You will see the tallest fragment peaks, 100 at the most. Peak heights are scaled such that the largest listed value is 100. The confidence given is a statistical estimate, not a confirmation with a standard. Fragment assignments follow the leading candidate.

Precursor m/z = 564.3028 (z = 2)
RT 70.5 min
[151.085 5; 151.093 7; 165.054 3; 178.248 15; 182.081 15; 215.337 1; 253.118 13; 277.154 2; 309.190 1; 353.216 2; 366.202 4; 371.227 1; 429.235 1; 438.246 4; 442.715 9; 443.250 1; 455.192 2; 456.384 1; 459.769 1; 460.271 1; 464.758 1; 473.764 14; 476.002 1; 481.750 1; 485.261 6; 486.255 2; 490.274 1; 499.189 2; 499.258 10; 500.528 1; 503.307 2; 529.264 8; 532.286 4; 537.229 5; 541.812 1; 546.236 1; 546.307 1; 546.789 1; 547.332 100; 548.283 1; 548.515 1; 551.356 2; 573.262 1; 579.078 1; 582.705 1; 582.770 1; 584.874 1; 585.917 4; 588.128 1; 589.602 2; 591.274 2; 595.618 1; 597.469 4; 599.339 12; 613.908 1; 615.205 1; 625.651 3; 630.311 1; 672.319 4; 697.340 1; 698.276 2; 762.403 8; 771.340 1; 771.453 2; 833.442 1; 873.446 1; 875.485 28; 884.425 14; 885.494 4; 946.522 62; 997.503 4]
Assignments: 182.081 = y1, 253.118 = y2, 366.202 = y3, 529.264 = y4, 371.227 = b3, 486.255 = b4, 599.339 = b5, 762.403 = b6, 875.485 = b7, 438.246 = b7^2, 946.522 = b8, 473.764 = b8^2, 353.216 = b3-H2O, 464.758 = b8-H2O^2, 277.154 = internal LY
Suggested sequence: KELDLYLAY
Match probability: 99%
Next best: n/a
Molecular formula: C54H82N10O16; Calculated monoisotopic mass: 1126.5910 Da; Bond coverage: 6 of 8; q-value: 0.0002

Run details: Source species: Homo sapiens. The sample: material: CD34-enriched hematopoietic progenitor cells from mobilized blood; clinical group: benign (no hematological malignancy); extract: HLA class I peptides (W6/32 immunoaffinity); method: nano-LC-MS/MS, Orbitrap Fusion Lumos, CID, positive. Enzyme: none (no digestion step). Which fragmentation method? CID.